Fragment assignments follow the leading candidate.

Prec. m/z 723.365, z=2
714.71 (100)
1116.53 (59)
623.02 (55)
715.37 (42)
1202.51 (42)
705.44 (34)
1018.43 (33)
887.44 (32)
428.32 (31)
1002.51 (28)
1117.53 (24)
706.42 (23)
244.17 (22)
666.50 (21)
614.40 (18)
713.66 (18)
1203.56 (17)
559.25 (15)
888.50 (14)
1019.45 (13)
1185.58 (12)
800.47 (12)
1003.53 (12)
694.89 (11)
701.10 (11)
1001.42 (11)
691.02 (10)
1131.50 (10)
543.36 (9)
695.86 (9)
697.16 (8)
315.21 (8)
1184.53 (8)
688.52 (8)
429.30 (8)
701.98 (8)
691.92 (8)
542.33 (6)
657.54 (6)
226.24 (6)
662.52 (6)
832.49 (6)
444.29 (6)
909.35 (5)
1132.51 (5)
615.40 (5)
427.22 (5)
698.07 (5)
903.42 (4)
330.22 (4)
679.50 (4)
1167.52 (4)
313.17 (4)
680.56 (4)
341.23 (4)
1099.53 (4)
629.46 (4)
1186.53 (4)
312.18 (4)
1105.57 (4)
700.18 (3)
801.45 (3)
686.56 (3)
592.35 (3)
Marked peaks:
- 244.17: y2
- 315.21: y3
- 428.32: y4
- 543.36: y5
- 614.40: y6
- 800.47: y8
- 887.44: y9
- 1002.51: y10
- 1116.53: y11
- 623.02: y12(2+)
- 666.50: y13(2+)
- 330.22: b3
- 559.25: b5
- 832.49: b8
- 903.42: b9
- 1018.43: b10
- 1131.50: b11
- 1202.51: b12
- 226.24: y2-H2O
- 1099.53: y11-NH3
- 312.18: b3-H2O
- 313.17: b3-NH3
- 427.22: b4-NH3
- 542.33: b5-NH3
- 1001.42: b10-NH3
- 1184.53: b12-H2O
- 1185.58: b12-NH3
- 714.71: precursor-H2O(2+)
- 429.30: y4 isotope
- 615.40: y6 isotope
- 801.45: y8 isotope
- 888.50: y9 isotope
- 1003.53: y10 isotope
- 1019.45: b10 isotope
- 1117.53: y11 isotope
- 1132.51: b11 isotope
- 1186.53: b12-NH3 isotope
- 1203.56: b12 isotope
Interpretation: NSKNDSSVADLAPK
Confidence: firm
Formula: C59H100N18O24; Calculated monoisotopic mass: 1444.7158 Da; Share of listed intensity explained: 73%; Cleavages seen: 11 of 13; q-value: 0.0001; Neutral mass: 1444.715 Da

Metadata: Recorded for this sample: run type: standard; material: synthetic tryptic peptide pool. Instrument: Orbitrap Fusion ETD (fragmentation by CID). The fragment scans are low resolution (about ±0.5 m/z). The sample consists of synthetic peptides.